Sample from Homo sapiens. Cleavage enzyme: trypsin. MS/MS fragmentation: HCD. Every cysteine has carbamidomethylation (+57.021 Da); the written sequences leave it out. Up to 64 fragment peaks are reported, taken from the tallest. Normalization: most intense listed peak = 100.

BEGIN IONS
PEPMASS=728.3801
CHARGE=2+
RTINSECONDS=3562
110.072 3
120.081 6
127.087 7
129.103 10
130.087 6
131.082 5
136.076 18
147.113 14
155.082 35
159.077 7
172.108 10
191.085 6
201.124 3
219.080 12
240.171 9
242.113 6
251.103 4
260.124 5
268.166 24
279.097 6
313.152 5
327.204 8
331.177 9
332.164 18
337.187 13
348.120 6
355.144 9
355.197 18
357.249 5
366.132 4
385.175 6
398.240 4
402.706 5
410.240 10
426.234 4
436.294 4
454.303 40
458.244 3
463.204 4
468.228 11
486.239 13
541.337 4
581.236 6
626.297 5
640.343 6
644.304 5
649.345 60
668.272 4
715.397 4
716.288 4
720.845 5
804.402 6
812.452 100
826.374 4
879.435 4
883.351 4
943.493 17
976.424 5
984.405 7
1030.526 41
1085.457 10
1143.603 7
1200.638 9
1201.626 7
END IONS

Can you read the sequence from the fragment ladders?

Precursor at m/z 728.3801 and 2+, hence neutral mass 1454.746 Da.

Here is the y series, read from the C-terminus and starting from water plus a proton (19.018):
y1 147.113: +128.095 = K
y3 357.249: +210.136 = a gap (could be L/I + P, in either order)
y4 454.303: +97.054 = P
y5 541.337: +87.034 = S
y7 715.397: +174.060 = possibly S + S
y8 812.452: +97.055 = P
y9 943.493: +131.041 = M
y10 1030.526: +87.033 = S
y11 1143.603: +113.077 = L/I
y12 1200.638: +57.035 = G
Step from the last y ion to MH+: 255.11 = an unassigned stretch

b ions: N-terminus first, starting mass one proton (1.007):
b2 159.077: +158.070 = a gap (could be A + S, or G + T, in either order)
b4 313.152: +154.075 = a gap (could be G + P, in either order)
b5 426.234: +113.082 = L/I
b7 644.304: +218.070 = a gap (could be A + M(+15.99), or M + S, in either order)

b 159.077 plus y 1200.638 differs from the neutral mass plus two protons by 97.05 = P

That gives [gap 158.070]PGLSMP[gap 174.060]SP[gap 210.136]K; these steps do not settle the rest. L is written for L/I.

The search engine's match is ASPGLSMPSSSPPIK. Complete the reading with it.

AS accounts for the 158.070 gap (calc. 158.069).
SS accounts for the 174.060 gap (calc. 174.064).
PI accounts for the 210.136 gap (calc. 210.137).
Whole peptide: calculated 1454.744 Da, measured 1454.746.

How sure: very strong, 99%
Annotation: 127.087 -> internal PG-CO, 129.103 -> y1-H2O, 130.087 -> y1-NH3, 131.082 -> a2, 147.113 -> y1, 155.082 -> internal PG, 159.077 -> b2, 191.085 -> internal SM-CO, 201.124 -> internal LS, 219.080 -> internal SM, 242.113 -> internal SPG, 268.166 -> internal PGL, 313.152 -> b4, 332.164 -> internal LSM, 355.197 -> internal SPGL, 357.249 -> y3, 398.240 -> a5, 426.234 -> b5, 436.294 -> y4-H2O, 454.303 -> y4, 486.239 -> internal PGLSM, 541.337 -> y5, 626.297 -> b7-H2O, 640.343 -> y13-H2O²⁺, 644.304 -> b7, 649.345 -> y13²⁺, 715.397 -> y7, 812.452 -> y8, 943.493 -> y9, 1030.526 -> y10, 1143.603 -> y11, 1200.638 -> y12